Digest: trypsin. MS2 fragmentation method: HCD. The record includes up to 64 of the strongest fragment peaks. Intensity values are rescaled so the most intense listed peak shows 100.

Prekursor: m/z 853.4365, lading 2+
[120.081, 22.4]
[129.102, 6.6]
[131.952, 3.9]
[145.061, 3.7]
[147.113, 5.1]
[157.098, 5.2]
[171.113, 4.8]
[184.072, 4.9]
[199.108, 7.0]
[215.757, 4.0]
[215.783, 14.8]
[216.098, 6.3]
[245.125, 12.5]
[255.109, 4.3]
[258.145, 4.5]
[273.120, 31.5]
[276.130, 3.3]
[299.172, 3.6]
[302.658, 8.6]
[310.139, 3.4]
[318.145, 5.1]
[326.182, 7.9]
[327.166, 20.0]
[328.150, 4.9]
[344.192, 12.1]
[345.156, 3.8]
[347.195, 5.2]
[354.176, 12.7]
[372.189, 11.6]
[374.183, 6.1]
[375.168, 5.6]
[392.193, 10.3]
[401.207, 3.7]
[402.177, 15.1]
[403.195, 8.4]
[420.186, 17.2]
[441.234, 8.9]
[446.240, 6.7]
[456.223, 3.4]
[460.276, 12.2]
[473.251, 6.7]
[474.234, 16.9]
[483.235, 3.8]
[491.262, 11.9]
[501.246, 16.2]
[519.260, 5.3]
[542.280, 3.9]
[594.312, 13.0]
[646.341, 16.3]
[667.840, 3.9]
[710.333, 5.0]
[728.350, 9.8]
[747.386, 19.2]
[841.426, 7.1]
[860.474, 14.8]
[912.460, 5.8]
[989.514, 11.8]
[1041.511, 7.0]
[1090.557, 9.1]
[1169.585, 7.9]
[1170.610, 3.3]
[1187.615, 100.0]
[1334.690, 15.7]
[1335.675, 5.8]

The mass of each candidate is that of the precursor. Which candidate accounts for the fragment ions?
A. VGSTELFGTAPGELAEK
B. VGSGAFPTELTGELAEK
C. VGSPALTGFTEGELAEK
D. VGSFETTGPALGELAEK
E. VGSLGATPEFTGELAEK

VGSGAFPTELTGELAEK, candidate B.

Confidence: secure
Peaks accounted for:
1187.615  y11
273.120  int(GSGA)
120.081  imm. F
747.386  y7
646.341  y6
501.246  b6-H2O
1334.690  y12
860.474  y8
594.312  y11 2+
354.176  b5-H2O
460.276  y4
344.192  a5
491.262  a6
989.514  y9
372.189  b5
1090.557  y10
441.234  int(PTEL)
1169.585  y11-H2O
199.108  int(PT)
129.102  a2
216.098  int(SGA)
519.260  b6
157.098  b2
347.195  y3
147.113  y1
328.150  int(PTE)
171.113  int(PT-CO)
258.145  y2-H2O
542.280  int(PTELT)
667.840  y12 2+
145.061  int(GS)
310.139  int(PTE-H2O)
1170.610  y11-NH3